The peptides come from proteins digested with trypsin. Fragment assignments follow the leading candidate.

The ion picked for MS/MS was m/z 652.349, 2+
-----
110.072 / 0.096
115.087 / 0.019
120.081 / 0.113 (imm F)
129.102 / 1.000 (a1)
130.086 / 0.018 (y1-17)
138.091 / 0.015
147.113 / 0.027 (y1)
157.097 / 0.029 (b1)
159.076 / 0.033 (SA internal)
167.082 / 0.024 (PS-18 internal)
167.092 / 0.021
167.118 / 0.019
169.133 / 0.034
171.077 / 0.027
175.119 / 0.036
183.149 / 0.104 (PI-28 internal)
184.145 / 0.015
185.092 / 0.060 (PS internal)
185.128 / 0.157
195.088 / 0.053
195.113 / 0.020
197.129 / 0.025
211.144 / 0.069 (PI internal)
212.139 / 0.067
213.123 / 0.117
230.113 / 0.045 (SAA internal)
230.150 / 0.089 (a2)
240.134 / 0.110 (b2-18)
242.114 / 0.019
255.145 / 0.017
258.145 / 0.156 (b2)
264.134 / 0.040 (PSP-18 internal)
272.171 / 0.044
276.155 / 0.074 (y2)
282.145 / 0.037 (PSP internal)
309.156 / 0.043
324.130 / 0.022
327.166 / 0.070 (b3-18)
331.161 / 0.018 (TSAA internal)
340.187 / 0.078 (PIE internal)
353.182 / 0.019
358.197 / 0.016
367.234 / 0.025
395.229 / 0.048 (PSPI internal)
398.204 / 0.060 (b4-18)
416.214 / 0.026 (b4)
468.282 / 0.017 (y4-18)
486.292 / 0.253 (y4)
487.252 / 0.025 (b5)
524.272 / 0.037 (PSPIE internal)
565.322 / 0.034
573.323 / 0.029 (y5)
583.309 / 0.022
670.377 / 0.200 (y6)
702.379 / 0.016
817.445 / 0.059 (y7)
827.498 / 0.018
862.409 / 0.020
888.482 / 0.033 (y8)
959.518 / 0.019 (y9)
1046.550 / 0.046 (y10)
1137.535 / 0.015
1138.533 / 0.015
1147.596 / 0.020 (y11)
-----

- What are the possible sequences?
  (cam)-VTSAAFPSPIEK
Match probability: 0.90

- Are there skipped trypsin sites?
  It has none.

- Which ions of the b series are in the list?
  b1, b2, b4 and b5.

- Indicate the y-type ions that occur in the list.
  y1, y2, y4, y5, y6, y7, y8, y9, y10 and y11.

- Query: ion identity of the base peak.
  The ion a1 accounts for m/z 129.102: the first residue (V), charge 1+, minus CO.